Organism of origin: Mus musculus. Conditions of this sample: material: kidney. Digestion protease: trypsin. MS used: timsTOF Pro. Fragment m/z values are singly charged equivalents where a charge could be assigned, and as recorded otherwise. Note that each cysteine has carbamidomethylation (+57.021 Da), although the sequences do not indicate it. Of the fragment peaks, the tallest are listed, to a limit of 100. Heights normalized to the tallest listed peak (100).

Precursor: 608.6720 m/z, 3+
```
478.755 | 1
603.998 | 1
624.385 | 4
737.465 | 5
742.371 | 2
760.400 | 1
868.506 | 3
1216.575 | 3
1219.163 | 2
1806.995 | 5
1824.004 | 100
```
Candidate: KNELEQK[+86.0368]MLLNLHK (less likely, 35%)
Observed mass: 1822.994 Da
What each peak is: b7^2 (478.755), y5 (624.385), y6 (737.465), b6 (742.371), y7 (868.506), parent (1824.004)